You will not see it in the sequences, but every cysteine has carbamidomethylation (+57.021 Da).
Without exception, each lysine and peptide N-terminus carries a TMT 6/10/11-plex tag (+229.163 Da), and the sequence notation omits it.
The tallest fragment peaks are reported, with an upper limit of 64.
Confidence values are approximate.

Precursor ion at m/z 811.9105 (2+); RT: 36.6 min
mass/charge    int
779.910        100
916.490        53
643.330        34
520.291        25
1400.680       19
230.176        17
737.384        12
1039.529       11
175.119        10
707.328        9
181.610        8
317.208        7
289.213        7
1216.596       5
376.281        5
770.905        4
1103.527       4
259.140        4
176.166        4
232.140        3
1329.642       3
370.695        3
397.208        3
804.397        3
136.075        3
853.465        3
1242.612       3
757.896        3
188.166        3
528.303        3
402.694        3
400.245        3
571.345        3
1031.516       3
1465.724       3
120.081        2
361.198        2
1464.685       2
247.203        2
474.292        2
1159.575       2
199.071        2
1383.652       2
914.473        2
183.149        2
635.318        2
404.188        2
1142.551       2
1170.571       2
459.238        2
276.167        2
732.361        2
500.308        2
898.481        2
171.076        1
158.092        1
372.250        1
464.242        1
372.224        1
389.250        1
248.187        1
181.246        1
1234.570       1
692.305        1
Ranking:
1. SM[Oxidation]QDPIADMLTR 0.99
PTMs: oxidation on M2 | Calculated mass: 1621.8007 Da | Precursor mass error: +3.6 ppm | Bond coverage: 8 of 11 | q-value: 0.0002 | Protein match: Small ribosomal subunit protein uS8 (rpsH, P0A7W9) | Location: 2-13 | Taxon: Escherichia coli | Precursor neutral mass: 1621.806 Da | Residues the ladder does not order: S1-M2, P5-A7
Assigned peaks:
158.092	y1-17
175.119	y1
259.140	y2-17
276.167	y2
372.224	y3-17
389.250	y3
397.208	DPIA internal
464.242	b2
520.291	y4
635.318	y5
707.328	b4
779.910	prec-64^2
853.465	b6-64
898.481	y8-18
916.490	y8
1031.516	y9
1039.529	b8-64
1103.527	b8
1142.551	y10-17
1159.575	y10
1170.571	b9-64
1234.570	b9
1242.612	y11-64
1329.642	b10-18

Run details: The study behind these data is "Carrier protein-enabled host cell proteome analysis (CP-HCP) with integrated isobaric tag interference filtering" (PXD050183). The material is from Escherichia coli. Sample conditions: strain: DH5-alpha; material: cell lysate digest; medium: LB broth. The digesting enzyme was trypsin. Which instrument and fragmentation? Orbitrap Fusion and HCD.